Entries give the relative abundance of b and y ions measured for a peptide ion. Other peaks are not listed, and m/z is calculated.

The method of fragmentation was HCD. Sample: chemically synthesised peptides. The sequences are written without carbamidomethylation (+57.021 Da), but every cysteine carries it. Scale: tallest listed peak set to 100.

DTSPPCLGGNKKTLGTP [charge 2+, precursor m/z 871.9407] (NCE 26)
116.071=4 = y1
217.118=2 = y2
616.366=2 = y6
671.861=6 = y13++
678.832=4 = b13++
720.387=100 = y14++
735.375=8 = b14++
763.903=23 = y15++
771.334=6 = b7
814.409=65 = b16++
972.547=6 = y10
1342.715=4 = y13

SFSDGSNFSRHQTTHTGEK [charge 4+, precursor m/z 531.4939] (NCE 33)
147.113=20 = y1
235.108=57 = b2
276.155=2 = y2
286.145=2 = y5++
322.140=5 = b3
333.177=18 = y3
434.225=29 = y4
514.918=3 = y13+++
519.752=7 = y9++
543.929=10 = y14+++
562.936=54 = y15+++
571.283=17 = y5
597.802=10 = y10++
601.279=39 = y16+++
630.289=96 = y17+++
641.318=48 = y11++
672.331=12 = y6
714.853=42 = y12++
771.874=56 = y13++
773.379=31 = y7
815.390=33 = y14++
843.901=100 = y15++
901.437=31 = y8
944.930=3 = y17++
1038.496=6 = y9

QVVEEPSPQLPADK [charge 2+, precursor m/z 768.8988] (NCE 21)
147.113=4 = y1
228.134=40 = b2
262.140=2 = y2
327.203=22 = b3
333.177=2 = y3
430.230=78 = y4
456.245=15 = b4
476.759=8 = y9++
541.280=6 = y10++
543.314=7 = y5
585.288=42 = b5
605.801=5 = y11++
655.335=9 = y12++
704.870=1 = y13++
855.457=4 = y8
952.510=100 = y9
994.484=2 = b9
1081.552=18 = y10
1107.568=16 = b10
1210.595=20 = y11
1309.663=27 = y12
1390.685=1 = b13

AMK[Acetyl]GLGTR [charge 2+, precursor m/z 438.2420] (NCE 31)
175.119=8 = y1
203.085=7 = b2
276.167=2 = y2
333.188=17 = y3
337.203=20 = y6++
373.190=9 = b3
402.723=9 = y7++
446.272=12 = y4
503.294=100 = y5
673.399=83 = y6
804.440=5 = y7